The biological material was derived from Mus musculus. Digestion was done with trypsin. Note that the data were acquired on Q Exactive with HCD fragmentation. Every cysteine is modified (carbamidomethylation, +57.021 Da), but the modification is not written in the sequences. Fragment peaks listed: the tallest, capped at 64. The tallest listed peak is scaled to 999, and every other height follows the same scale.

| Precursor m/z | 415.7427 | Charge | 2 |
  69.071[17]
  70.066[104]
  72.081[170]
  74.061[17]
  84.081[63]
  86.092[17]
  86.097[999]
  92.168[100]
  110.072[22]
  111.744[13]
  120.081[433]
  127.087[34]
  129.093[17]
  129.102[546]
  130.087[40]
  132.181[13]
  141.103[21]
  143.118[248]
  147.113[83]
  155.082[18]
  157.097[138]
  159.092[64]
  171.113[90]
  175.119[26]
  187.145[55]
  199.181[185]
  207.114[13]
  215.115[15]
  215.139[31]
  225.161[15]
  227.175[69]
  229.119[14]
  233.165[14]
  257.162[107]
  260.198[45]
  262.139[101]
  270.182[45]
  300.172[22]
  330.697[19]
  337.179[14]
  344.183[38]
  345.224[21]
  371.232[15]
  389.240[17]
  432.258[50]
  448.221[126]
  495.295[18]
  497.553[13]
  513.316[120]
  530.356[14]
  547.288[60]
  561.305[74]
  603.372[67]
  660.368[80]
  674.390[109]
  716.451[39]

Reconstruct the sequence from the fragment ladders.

The 2+ precursor at m/z 415.7427 corresponds to a neutral mass of 829.471 Da.

Here is the y series, read from the C-terminus and starting from water plus a proton (19.018):
y1 147.113: +128.095 = K
y2 262.139: +115.026 = D
y3 448.221: +186.082 = W
y4 561.305: +113.084 = L/I
y5 674.390: +113.085 = L/I
Intact peptide (MH+) less the final y ion: 156.09 = a gap (could be R, or G + V, in either order)

b series read N-terminus first; origin at a proton (1.007):
b ion 157.097: +156.090 = a gap (could be R, or G + V, in either order)
b ion 270.182: +113.085 = L/I

Putting the steps together: [156.090]LLWDK. This is not a full sequence. Mass does not tell L from I, so L stands for either.

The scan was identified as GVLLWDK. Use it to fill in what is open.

GV weighs 156.090, for the gap of 156.090.
The peptide's calculated mass is 829.470 Da.

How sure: firm, 98%
Ions assigned:
72.081: imm. V
84.081: imm. K-NH3
86.097: imm. L/I
129.102: a2
130.087: y1-NH3
147.113: y1
157.097: b2
159.092: imm. W
199.181: int LL-CO
227.175: int LL
262.139: y2
270.182: b3
300.172: int LW
448.221: y3
561.305: y4
674.390: y5